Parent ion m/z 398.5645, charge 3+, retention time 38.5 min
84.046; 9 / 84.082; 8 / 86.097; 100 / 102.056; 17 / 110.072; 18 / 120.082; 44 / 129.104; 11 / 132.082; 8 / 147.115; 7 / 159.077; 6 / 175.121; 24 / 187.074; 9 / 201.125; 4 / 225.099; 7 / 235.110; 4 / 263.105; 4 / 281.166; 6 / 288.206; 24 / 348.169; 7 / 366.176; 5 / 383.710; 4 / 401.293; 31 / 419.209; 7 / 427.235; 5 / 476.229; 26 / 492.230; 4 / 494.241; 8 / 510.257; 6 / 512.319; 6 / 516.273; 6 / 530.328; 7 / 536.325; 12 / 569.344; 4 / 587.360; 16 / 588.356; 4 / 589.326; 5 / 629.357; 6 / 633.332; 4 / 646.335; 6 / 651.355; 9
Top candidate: EVHAGLGELLR
Chance of being right: 0.99
PTMs: none
Elemental formula: C52H88N16O16
Monoisotopic mass: 1192.6564 Da
Mass error: +12.8 ppm
Intensity explained: 67%
Backbone bonds with an ion: 7 of 10
Protein match: Serpin H1 (SERPINH1, P50454)
Location: 106-116
Protein's organism: Homo sapiens
Observed mass: 1192.672 Da
Termini: one end was not made by the enzyme
Order taken from the database: E1-H3, A4-G5
Peaks accounted for:
imm E-H2O 84.046
imm L/I 86.097
a1 102.056
imm H 110.072
internal GE-CO 159.077
y1 175.121
internal GE 187.074
a2 201.125
y2 288.206
b3-H2O 348.169
b3 366.176
y3 401.293
b4-H2O 419.209
b5-H2O 476.229
b5 494.241
y4-H2O 512.319
y4 530.328
y5-H2O 569.344
y5 587.360
b7-H2O 646.335

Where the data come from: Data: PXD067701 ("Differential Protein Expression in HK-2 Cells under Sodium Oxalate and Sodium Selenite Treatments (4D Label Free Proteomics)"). The sample was obtained from Homo sapiens. Experimental condition: strain: HK-2; material: cells. Cleavage enzyme: trypsin. For these measurements the instrument was Q Exactive and fragmentation was done by HCD.